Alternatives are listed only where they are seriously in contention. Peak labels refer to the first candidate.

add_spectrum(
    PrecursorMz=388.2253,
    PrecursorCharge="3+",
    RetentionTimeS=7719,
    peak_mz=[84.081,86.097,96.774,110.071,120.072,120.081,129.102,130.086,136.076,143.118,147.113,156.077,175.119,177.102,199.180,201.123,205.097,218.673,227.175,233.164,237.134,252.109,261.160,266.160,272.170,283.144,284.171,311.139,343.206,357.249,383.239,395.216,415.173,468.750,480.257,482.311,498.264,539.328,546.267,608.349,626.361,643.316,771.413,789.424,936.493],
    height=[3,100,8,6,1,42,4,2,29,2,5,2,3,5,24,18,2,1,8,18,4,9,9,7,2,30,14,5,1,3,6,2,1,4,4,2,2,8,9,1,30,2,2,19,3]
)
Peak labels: 84.081 imm K-NH3; 86.097 imm L/I; 110.071 imm H; 120.081 imm F; 129.102 y1-H2O; 130.086 y1-NH3; 136.076 imm Y; 147.113 y1; 199.180 a2; 227.175 b2; 233.164 LF-CO internal; 237.134 VH internal; 261.160 LF internal; 266.160 y2-H2O; 283.144 FY-CO internal; 284.171 y2; 311.139 FY internal; 383.239 y3; 395.216 y7²⁺; 468.750 y8²⁺; 482.311 y4; 539.328 y5; 608.349 y6-H2O; 626.361 y6; 771.413 y7-H2O; 789.424 y7; 936.493 y8
Suggested sequence: ILFYSGVVHK
ID confidence: confident
Theoretical neutral mass: 1161.6546 Da
Error: -0.5 ppm
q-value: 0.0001
Precursor neutral mass: 1161.654 Da
Residues the ladder does not order: none

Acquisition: The sample: organism: Synechococcus; treatment: cyanophage infection. Protease for the digest: trypsin. Fragmentation was carried out by HCD, with Q Exactive as the instrument.